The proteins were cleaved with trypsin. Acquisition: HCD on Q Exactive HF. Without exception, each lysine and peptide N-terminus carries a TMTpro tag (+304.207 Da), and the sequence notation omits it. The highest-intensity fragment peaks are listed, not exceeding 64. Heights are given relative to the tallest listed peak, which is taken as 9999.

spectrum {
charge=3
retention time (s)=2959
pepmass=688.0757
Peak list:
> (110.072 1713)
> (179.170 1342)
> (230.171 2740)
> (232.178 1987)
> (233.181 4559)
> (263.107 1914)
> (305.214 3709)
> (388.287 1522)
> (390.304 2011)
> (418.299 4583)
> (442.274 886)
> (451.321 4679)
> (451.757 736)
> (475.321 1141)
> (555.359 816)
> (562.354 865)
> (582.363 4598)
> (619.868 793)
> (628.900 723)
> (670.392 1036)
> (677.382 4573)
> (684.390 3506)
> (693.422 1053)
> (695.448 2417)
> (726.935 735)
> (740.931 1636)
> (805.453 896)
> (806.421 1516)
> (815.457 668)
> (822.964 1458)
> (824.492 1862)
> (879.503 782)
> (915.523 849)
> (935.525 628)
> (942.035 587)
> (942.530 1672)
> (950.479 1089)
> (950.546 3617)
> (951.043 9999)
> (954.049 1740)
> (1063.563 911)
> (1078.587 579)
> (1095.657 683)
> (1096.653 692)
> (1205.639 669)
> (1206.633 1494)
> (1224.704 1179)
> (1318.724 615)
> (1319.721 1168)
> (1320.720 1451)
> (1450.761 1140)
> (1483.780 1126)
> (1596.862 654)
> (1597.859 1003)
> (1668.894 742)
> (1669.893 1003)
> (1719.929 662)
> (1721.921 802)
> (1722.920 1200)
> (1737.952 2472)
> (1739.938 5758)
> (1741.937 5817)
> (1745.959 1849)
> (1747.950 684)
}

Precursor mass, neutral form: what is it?
The neutral mass is 2061.205 Da, from (m/z − 1.00728) × 3.

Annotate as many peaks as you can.
y1: 451.32
y2: 582.36
b1: 418.30
b4: 677.38
whole tag: 305.21
b7^2: 684.39
y3: 695.45
a1: 390.30
y4: 824.49
b8^2: 740.93
b5: 806.42
y9^2: 822.96
b2: 475.32
y6^2: 693.42
b3: 562.35
b6^2: 619.87
y5^2: 628.90

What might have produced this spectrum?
{"LGSDEKEIMK": "99%"}